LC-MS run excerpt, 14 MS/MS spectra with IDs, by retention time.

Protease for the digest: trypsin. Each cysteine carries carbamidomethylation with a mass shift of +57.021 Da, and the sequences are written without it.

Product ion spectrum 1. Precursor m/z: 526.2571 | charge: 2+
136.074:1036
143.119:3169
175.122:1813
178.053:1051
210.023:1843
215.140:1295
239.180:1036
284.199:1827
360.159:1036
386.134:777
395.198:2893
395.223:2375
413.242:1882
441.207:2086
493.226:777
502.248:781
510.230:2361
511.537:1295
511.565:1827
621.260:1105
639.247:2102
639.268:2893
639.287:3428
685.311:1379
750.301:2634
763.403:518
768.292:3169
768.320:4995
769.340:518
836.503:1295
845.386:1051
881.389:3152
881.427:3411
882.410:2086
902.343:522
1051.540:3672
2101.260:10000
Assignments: y(6) (768.320), b(6)-H2O (639.287), a(2) (143.119), y(7) (881.389), y(3) (395.198), y(5) (639.268), y(6)-H2O (750.301), b(4)-H2O (395.223), y(4) (510.230), y(7)++ (441.207), b(4) (413.242), b(3) (284.199), y(1) (175.122), y(5)-H2O (621.260), Y immonium (136.074)
Sequences that fit: {"GLLEEDGYR": 0.99}
PTMs: none; Precursor mass error: +1.4 ppm; Order not shown by the fragments: G1-L2, G7-Y8

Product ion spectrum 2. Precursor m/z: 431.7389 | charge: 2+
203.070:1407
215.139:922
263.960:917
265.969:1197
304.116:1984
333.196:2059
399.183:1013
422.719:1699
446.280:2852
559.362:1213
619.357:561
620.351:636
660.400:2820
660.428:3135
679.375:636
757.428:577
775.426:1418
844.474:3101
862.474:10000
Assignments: prec (862.474), y(3) (446.280), y(5) (660.400), y(2) (333.196), b(3) (304.116), y(6) (775.426), b(2) (203.070), y(4) (559.362), b(4)-H2O (399.183), y(6)-H2O (757.428)
Sequences that fit: {"SDTLIWK": 0.99}
PTMs: none; Precursor mass error: +4.2 ppm; Order not shown by the fragments: W6-K7

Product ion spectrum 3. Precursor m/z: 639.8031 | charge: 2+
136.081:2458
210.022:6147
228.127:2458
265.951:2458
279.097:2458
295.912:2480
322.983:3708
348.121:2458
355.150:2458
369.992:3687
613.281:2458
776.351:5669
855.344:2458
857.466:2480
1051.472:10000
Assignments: y(8) (1051.472), y(6) (776.351), y(5) (613.281)
Sequences that fit: {"INFQYDSYTK": 0.90}
PTMs: none; Precursor mass error: -0.9 ppm; Order not shown by the fragments: I1-N2, F3-Q4, D6-K10

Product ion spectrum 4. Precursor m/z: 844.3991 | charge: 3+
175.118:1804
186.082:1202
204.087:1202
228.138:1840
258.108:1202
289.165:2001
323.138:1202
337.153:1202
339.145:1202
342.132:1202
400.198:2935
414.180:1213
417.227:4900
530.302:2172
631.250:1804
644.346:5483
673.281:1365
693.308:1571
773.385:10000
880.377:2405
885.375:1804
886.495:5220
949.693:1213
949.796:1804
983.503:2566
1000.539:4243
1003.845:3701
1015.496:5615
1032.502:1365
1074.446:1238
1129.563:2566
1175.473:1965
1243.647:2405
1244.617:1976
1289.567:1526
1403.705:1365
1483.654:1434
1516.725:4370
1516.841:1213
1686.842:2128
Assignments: y(6) (773.385), y(5) (644.346), y(3) (417.227), y(12) (1516.725), y(3)-NH3 (400.198), y(8)-NH3 (983.503), y(9) (1129.563), y(4) (530.302), y(2) (289.165), y(1) (175.118), b(8)-NH3 (885.375), b(12)-NH3++ (693.308), b(6) (673.281), internal-EQ (258.108)
Sequences that fit: {"NKDGEEQTICINENIENIQNR": 0.90}
PTMs: only the fixed ones; Precursor mass error: +1.5 ppm; Order not shown by the fragments: N1-E6, Q7-I9, C10-N12, E13-I15

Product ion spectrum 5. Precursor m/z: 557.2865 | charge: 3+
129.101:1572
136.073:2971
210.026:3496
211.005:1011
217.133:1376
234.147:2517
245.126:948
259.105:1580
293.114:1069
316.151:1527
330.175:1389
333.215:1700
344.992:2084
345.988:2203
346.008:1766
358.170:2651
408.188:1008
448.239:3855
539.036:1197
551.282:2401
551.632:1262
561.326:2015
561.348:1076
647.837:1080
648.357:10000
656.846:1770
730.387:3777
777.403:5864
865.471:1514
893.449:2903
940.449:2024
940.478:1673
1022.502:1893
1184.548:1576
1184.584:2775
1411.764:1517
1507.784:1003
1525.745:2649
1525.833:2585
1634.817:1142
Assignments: y(6) (648.357), y(7) (777.403), y(4) (448.239), b(7) (730.387), Y immonium (136.073), b(8) (893.449), y(10) (1184.584), b(4) (358.170), y(2) (234.147), prec-H2O+++ (551.282), y(8) (940.449), y(5) (561.326), b(9) (1022.502), y(11)++ (656.846), y(3) (333.215), b(3) (259.105), y(1)-H2O (129.101), internal-SID (316.151), y(12) (1411.764), a(4) (330.175), y(11)-H2O++ (647.837), internal-YE (293.114), y(13)-H2O (1507.784)
Sequences that fit: {"GSNVKPFYESIDVSK": 0.99}
PTMs: none; Precursor mass error: +1.1 ppm; Order not shown by the fragments: G1-N3, P6-F7, S14-K15

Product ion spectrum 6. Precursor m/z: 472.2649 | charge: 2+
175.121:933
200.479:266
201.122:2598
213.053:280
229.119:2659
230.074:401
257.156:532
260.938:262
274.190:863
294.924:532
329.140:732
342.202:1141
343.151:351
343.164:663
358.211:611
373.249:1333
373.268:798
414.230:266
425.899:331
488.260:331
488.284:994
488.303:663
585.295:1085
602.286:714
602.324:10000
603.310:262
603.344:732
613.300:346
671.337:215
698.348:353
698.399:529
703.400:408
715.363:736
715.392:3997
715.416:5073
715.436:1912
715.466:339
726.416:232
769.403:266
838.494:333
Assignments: y(5) (602.324), y(6) (715.416), b(2) (229.119), a(2) (201.122), y(3) (373.249), b(3) (342.202), y(5)-NH3 (585.295), y(4) (488.284), y(1) (175.121), y(2) (274.190), internal-IND (343.164), y(6)++ (358.211), b(7) (769.403)
Sequences that fit: {"DLINDVVR": 0.99}
PTMs: none; Precursor mass error: +1.9 ppm; Order not shown by the fragments: D1-L2

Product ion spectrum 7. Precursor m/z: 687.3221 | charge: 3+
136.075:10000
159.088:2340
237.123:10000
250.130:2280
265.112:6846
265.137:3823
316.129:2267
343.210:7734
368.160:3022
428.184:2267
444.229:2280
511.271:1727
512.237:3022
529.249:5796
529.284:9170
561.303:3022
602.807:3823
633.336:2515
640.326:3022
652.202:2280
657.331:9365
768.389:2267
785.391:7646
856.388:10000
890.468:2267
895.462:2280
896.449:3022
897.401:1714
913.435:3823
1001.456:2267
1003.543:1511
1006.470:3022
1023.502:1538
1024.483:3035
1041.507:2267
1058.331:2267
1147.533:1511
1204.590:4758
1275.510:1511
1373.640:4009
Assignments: Y immonium (136.075), a(2) (237.123), b(6) (856.388), y(6) (657.331), y(3) (343.210), y(7) (785.391), y(10) (1204.590), y(11)-NH3 (1373.640), y(5)++ (265.137), y(8) (913.435), y(9)-NH3 (1024.483), y(5)-NH3 (512.237), internal-EW (316.129), b(3) (428.184), b(7)-H2O (1001.456), y(9) (1041.507), y(5)-H2O (511.271), y(9)-H2O (1023.502)
Sequences that fit: {"TYYIEWYQQQQGEAPR": 0.99}
PTMs: none; Precursor mass error: +0.4 ppm; Order not shown by the fragments: T1-Y3, I4-W6, G12-E13, A14-R16

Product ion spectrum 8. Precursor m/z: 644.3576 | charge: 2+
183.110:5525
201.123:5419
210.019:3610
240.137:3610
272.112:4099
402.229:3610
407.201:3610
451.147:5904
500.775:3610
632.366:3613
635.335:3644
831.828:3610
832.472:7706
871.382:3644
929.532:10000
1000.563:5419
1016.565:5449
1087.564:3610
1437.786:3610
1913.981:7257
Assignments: y(8) (929.532), y(7) (832.472), b(2)-H2O (183.110), y(9) (1016.565), b(2) (201.123), y(5) (632.366)
Sequences that fit: {"VTASPLSLCALR": 0.90}
PTMs: only the fixed ones; Precursor mass error: -0.8 ppm; Order not shown by the fragments: V1-T2, L6-S7, L8-R12

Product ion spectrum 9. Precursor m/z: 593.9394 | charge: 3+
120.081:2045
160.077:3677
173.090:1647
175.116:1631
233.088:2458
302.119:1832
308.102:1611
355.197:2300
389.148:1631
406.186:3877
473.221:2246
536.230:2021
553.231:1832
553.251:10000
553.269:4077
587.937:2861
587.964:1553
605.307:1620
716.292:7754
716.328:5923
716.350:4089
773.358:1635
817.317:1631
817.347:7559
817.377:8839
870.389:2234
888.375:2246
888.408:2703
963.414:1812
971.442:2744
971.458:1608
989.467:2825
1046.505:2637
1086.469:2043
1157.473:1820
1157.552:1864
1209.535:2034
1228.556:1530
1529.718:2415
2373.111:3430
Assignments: y(4) (553.251), y(6) (817.377), y(5) (716.328), y(3) (406.186), prec-H2O+++ (587.937), y(8) (989.467), y(8)-H2O (971.442), y(7) (888.408), b(11)-H2O (1046.505), y(14)-H2O (1529.718), y(7)-H2O (870.389), F immonium (120.081), y(9)-H2O (1086.469), b(12)-H2O (1209.535), y(4)-NH3 (536.230), b(3)-H2O (302.119), b(8)-H2O (773.358), y(1) (175.116), b(6) (605.307), y(11)-H2O (1228.556)
Sequences that fit: {"MTSLTAADTATYFCAR": 0.99}
PTMs: only the fixed ones; Precursor mass error: -0.2 ppm; Order not shown by the fragments: M1-A6, A7-D8, C14-A15

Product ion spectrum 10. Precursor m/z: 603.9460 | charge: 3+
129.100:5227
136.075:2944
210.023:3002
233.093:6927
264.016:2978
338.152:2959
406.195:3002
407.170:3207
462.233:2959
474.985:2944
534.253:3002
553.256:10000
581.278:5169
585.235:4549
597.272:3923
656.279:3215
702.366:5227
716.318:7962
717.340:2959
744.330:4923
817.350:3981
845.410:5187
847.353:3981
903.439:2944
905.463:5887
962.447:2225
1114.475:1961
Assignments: y(4) (553.256), y(5) (716.318), b(2) (233.093), y(6) (817.350), y(3) (406.195), b(5) (534.253), Y immonium (136.075)
Sequences that fit: {"MTSLTATDTATYFCAR": 0.90}
PTMs: only the fixed ones; Precursor mass error: +4.9 ppm; Order not shown by the fragments: M1-T2, S3-T5, A6-A10, C14-R16

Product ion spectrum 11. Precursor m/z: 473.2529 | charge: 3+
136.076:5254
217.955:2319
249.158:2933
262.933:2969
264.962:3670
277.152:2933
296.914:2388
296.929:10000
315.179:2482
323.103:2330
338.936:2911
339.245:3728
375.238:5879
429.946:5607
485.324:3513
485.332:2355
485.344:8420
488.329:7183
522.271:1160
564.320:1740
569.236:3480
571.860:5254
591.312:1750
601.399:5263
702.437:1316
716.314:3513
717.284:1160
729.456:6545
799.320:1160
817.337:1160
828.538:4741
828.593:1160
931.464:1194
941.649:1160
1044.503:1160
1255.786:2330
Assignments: y(3) (375.238), y(5) (601.399), b(6) (716.314), b(5) (569.236), y(6) (702.437), b(7) (817.337)
Sequences that fit: {"NQDPNFTLLSIR": 0.90}
PTMs: none; Precursor mass error: +0.5 ppm; Order not shown by the fragments: N1-N5, S10-R12
Likely also present: YLNSLVMIPLKK, 3+, precursor 473.62. Ions: y(4) (485.344), b(5) (591.312), y(7) (828.538), y(11) (1255.786)

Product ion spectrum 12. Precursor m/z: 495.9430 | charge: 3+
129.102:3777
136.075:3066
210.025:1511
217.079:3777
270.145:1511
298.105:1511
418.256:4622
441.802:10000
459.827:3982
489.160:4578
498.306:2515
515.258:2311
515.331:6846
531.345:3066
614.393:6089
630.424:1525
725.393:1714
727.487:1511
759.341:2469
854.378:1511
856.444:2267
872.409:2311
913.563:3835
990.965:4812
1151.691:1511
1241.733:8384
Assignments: y(10) (1241.733), y(4) (515.331), y(5) (614.393), y(7) (913.563), a(2) (217.079), y(4)-NH3 (498.306), b(6) (759.341), b(7) (872.409), b(3)-H2O (298.105), y(6) (727.487)
Sequences that fit: {"DEAEKWIVNLIR": 0.90}
PTMs: none; Precursor mass error: +5.7 ppm; Order not shown by the fragments: D1-E2, A3-K5, N9-R12

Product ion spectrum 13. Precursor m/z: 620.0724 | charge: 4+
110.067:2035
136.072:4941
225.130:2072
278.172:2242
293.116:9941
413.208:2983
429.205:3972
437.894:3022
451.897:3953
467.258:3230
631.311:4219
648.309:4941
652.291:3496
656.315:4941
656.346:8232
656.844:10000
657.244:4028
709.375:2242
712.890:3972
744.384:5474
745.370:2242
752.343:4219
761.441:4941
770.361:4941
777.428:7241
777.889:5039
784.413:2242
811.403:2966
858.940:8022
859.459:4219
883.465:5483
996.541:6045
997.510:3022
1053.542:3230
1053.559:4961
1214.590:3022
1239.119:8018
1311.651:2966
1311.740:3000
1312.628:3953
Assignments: y(11)++ isotope (656.844), y(11)++ (656.346), y(14)++ (858.940), y(8) (996.541), y(7) (883.465), b(6)-NH3 (744.384), y(6) (770.361), b(5)-NH3 (631.311), y(6)-H2O (752.343), y(12)++ (712.890), b(4)-H2O (467.258), b(8) (1053.542), y(11)+++ (437.894), y(10) (1214.590), y(3) (413.208), y(11) (1311.651)
Sequences that fit: {"QKEVYIYELPSMLLLEDHEK": 0.90}
PTMs: none; Precursor mass error: +1.8 ppm; Order not shown by the fragments: Q1-I6, Y7-E8, S11-M12, L15-D17, H18-K20

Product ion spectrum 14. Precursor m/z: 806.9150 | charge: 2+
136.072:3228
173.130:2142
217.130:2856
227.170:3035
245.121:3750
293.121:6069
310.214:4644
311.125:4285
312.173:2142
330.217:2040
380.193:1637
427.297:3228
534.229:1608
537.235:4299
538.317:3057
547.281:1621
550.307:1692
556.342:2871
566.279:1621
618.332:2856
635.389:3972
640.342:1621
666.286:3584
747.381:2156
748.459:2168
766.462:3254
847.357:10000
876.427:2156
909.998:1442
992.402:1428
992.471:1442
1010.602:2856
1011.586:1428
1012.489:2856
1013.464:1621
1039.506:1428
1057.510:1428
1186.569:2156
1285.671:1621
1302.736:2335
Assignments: y(6) (847.357), y(2)-H2O (293.121), b(3)-H2O (310.214), internal-PFYE (537.235), y(2) (311.125), b(6)-H2O (635.389), internal-PFYEE (666.286), b(7) (766.462), b(4) (427.297), b(5)-H2O (538.317), b(5) (556.342), internal-PLPFY (618.332), b(9) (1010.602), b(7)-H2O (748.459), internal-PLPFYE (747.381), y(8)-H2O (1039.506), y(8) (1057.510)
Sequences that fit: {"LITVEPLPFYEEY": 0.90}
PTMs: none; Precursor mass error: +5.1 ppm; Order not shown by the fragments: L1-V4, P6-L7, P8-F9, Y10-E11, E12-Y13